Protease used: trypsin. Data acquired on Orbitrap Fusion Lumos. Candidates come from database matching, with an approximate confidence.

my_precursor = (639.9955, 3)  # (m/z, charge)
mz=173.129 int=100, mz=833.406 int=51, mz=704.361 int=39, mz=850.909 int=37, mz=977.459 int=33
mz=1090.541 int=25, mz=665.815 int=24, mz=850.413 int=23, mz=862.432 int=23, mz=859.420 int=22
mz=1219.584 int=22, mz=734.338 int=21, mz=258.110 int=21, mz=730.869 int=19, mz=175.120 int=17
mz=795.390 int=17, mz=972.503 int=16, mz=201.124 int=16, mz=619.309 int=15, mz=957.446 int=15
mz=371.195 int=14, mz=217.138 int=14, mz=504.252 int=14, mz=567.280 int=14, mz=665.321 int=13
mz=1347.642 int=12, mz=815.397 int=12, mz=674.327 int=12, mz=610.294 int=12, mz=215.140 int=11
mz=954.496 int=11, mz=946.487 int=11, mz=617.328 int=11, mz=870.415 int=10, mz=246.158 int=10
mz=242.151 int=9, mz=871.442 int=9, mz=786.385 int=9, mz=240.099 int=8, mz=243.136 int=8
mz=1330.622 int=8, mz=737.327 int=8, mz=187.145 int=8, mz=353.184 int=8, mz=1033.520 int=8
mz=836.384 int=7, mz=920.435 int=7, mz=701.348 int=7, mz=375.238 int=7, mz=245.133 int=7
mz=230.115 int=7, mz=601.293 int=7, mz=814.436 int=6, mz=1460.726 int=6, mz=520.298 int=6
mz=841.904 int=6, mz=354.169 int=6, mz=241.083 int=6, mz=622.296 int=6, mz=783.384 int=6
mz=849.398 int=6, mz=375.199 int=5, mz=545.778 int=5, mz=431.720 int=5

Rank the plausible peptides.
KKVDDDLGTIESLEEAR (confidence 90%)

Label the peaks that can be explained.
  175.120 y1
  246.158 y2
  375.199 y3
  617.328 y5
  701.348 b6
  704.361 y6
  814.436 b7
  815.397 y7-H2O
  833.406 y7
  946.487 y8
  954.496 b9-H2O
  972.503 b9
Probably mixed in: SIQEIQELDKDDESLR, charge 3, m/z 639.99; its peaks: b2 201.124, y3 375.238, y5 619.309, y6 734.338, y7 862.432, y8 977.459, y9 1090.541, y10 1219.584, y11 1347.642, y12 1460.726